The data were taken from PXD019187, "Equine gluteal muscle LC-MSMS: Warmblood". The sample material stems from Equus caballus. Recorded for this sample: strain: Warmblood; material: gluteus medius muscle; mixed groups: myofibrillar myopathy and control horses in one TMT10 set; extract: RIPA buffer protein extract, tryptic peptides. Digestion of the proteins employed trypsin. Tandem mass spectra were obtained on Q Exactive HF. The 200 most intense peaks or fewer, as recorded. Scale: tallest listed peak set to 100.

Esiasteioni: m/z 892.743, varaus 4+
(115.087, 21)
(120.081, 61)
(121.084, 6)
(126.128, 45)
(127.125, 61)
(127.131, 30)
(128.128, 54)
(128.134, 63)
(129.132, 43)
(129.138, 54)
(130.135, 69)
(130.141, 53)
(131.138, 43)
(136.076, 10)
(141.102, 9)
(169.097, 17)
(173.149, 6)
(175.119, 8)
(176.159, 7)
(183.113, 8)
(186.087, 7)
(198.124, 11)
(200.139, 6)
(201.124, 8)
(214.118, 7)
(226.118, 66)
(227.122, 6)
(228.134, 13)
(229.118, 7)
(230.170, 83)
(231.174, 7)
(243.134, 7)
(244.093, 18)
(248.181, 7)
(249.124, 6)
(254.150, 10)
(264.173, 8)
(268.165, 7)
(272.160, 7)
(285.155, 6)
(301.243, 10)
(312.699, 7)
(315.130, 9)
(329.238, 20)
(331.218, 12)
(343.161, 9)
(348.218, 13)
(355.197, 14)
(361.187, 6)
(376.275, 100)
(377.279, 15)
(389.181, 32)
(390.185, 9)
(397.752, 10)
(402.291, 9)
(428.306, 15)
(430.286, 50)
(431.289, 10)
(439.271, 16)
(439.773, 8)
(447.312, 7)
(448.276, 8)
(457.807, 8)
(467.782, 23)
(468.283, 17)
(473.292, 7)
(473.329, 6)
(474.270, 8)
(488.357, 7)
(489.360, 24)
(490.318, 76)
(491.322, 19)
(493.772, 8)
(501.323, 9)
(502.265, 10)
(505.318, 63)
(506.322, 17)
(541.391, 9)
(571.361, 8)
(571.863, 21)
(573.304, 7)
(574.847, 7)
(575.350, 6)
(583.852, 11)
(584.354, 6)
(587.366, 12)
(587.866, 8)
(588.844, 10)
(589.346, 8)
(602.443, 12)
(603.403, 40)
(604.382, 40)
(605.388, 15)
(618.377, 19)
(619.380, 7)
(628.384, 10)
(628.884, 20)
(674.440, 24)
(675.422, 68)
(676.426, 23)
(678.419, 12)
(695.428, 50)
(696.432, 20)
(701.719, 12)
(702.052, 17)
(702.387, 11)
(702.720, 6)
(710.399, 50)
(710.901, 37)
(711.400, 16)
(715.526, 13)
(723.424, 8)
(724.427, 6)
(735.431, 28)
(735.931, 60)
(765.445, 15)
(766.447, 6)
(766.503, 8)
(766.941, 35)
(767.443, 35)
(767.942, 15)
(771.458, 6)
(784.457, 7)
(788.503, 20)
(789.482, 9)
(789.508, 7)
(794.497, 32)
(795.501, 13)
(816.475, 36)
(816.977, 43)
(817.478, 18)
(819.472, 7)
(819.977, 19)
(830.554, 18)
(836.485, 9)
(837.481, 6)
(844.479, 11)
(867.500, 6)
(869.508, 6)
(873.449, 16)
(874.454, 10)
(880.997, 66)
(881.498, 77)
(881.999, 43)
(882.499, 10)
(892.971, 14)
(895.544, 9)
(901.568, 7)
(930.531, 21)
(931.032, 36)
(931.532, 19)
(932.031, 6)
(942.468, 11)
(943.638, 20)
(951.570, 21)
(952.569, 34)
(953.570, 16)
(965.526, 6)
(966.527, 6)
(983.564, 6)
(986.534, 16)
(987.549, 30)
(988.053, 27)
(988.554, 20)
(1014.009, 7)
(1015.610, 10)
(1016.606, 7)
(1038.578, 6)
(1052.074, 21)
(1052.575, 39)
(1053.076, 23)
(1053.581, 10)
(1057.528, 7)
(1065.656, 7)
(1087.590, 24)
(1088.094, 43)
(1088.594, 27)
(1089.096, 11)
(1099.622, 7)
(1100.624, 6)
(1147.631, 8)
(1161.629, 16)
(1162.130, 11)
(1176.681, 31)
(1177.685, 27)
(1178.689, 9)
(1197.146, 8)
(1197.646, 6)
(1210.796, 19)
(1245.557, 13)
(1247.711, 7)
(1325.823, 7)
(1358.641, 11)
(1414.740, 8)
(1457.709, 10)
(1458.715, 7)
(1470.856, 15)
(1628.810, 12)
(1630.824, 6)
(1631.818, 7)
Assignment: (tmt)-TGLSLK(tmt)DMDLVEVNEAFAPQYLAVEK(tmt)
Probability: 99%
Runners-up: none
PTMs: a TMT 6/10/11-plex tag on the N-terminus, a TMT 6/10/11-plex tag on K6 and a TMT 6/10/11-plex tag on K26; Elemental formula: C153[13C]12H266N33[15N]3O48S; Explained intensity: 56%; Cleavages seen: 19 of 25; From protein: Mitochondrial 3-ketoacyl-CoA thiolase-like protein (ACAA2, K9K2H8); Location: 307-332; Species: Equus caballus; Measured neutral mass: 3566.943 Da; Order not shown by the fragments: G2-L3, S4-D7, M8-D9, P19-Q20
Labelled peaks: y1 376.275; whole tag 230.170; b12^2 M+1 881.498; reporter 130.135; y4 675.422; b12^2 880.997; y2 505.318; reporter 128.134; immonium F 120.081; reporter 127.125; reporter 128.128; reporter 129.138; reporter 130.141; b9^2 710.399; reporter 126.128; b16^2 M+1 1088.094; reporter 129.132; b11^2 M+1 816.977; b12^2 M+2 881.999; reporter 131.138; y3 604.382; b15^2 M+1 1052.575; b9^2 M+1 710.901; b13^2 M+1 931.032; b11^2 816.475; b10^2 766.941; b10^2 M+1 767.443; internal PQY 389.181; y8 1176.681; b14^2 987.549; reporter 127.131; b16^2 M+2 1088.594; b14^2 M+1 988.053; y8 M+1 1177.685; b16^2 1087.590; b15^2 M+2 1053.076; y4 M+1 676.426; b13^2 930.531; y6 951.570; b15^2 1052.074; b14^2 M+2 988.554; y5 788.503; b13^2 M+2 931.532; b11^2 M+2 817.478; y2 M+1 506.322; b9^2 M+2 711.400; y1 M+1 377.279; y3 M+1 605.388; b10^2 M+2 767.942; b1 331.218; b7^2 587.366; b16^2 M+3 1089.096; b15^2 M+3 1053.581; immonium Y 136.076; b12^2 M+3 882.499; internal PQYL 502.265; y8^2 588.844; internal EVN 343.161; internal PQY M+1 390.185; internal NEA 315.130; y8 M+2 1178.689; b3 501.323; y8^2 M+1 589.346; b7^2 M+1 587.866; internal PQYLA 573.304; whole tag M+1 231.174; y5 M+1 789.508; y9 1247.711; b13^2 M+3 932.031; immonium F M+1 121.084; a3 473.329
Probably mixed in: (tmt)-VVIGMDVAASEFYR, charge 2, m/z 893.48; its peaks: y1 175.119; b2 428.306; b3 541.391; b6 844.479; y8 942.468; y11 1245.557; y12 1358.641; y13 1457.709